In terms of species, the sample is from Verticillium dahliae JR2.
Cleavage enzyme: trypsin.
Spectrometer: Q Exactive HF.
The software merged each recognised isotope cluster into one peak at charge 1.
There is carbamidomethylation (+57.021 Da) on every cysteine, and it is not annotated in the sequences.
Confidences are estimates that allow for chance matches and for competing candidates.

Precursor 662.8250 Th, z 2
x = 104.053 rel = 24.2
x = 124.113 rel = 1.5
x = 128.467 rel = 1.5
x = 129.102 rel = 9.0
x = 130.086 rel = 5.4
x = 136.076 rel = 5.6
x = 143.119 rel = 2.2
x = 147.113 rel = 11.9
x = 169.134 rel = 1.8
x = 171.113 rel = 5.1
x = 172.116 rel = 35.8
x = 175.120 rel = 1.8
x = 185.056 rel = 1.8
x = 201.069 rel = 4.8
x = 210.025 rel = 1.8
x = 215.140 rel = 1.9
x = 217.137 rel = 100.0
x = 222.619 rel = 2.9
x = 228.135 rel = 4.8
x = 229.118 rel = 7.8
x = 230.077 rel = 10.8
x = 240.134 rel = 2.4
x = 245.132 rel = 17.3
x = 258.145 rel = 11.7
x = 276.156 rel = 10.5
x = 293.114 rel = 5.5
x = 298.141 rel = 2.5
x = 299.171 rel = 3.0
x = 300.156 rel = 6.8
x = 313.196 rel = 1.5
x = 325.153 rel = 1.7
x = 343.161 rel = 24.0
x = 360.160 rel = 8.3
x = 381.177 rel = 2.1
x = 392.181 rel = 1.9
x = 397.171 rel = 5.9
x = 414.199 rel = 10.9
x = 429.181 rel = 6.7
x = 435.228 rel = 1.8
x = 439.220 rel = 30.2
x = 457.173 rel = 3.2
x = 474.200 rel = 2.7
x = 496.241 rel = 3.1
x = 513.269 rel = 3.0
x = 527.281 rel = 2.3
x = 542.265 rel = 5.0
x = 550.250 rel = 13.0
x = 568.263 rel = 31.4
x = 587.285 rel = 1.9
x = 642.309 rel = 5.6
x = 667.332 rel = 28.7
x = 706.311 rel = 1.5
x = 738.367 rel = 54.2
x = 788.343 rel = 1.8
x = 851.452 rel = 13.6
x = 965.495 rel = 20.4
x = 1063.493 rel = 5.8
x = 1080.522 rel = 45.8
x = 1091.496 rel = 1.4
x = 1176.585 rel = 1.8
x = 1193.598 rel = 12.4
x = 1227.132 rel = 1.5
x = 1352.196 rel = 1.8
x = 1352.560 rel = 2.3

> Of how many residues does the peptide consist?
11 residues.

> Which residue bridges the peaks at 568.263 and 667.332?
Observed difference: 99.069. Matching residue: valine (V). Residue mass: 99.068.

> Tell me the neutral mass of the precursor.
Evaluating 2 × (m/z − 1.00728) gives 1323.635 Da.

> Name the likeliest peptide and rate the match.
MLDNLAVEYEK [0.99]

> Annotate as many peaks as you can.
104.053 immonium M
129.102 y1-H2O
130.086 y1-NH3
136.076 immonium Y
143.119 internal AV-CO
147.113 y1
171.113 internal AV
217.137 a2
228.135 internal NL
229.118 internal LD
230.077 internal DN
245.132 b2
258.145 y2-H2O
276.156 y2
293.114 internal EY
299.171 internal NLA
300.156 internal AVE
343.161 internal LDN
360.160 b3
392.181 internal VEY
414.199 internal DNLA
439.220 y3
457.173 b4-NH3
474.200 b4
550.250 y4-H2O
568.263 y4
587.285 b5
667.332 y5
738.367 y6
851.452 y7
965.495 y8
1063.493 y9-NH3
1080.522 y9
1176.585 y10-NH3
1193.598 y10

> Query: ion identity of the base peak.
The peak at m/z 217.137 is a2: the first 2 residues (ML), charge 1+, minus CO.

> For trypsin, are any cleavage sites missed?
Zero missed sites.